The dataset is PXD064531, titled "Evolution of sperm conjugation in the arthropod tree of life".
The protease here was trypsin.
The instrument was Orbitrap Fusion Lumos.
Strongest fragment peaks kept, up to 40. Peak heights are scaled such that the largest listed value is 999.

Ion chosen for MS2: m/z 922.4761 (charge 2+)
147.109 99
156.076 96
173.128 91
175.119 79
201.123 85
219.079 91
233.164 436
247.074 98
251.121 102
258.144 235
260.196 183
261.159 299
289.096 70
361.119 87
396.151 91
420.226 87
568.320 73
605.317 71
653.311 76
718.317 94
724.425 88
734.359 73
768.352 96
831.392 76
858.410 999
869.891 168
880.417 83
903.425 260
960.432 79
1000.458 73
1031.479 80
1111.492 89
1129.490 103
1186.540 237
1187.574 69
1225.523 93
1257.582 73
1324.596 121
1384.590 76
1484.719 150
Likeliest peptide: LFVGGLKEEHEETDLK
Confidence: almost certain
PTMs: none
Calculated mass: 1842.9363 Da
Share of listed intensity explained: 29%
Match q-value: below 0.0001
Order not shown by the fragments: L1-F2, G4-L6, E9-H10, E12-D14, L15-K16
Ion assignments: 233.16 a_2, 261.16 b_2, 260.20 y_2, 1484.72 y_13, 1129.49 y_9, 396.15 int. EEH, 1111.49 y_9-H2O, 1000.46 y_8, 734.36 y_6, 1257.58 y_10, 605.32 y_5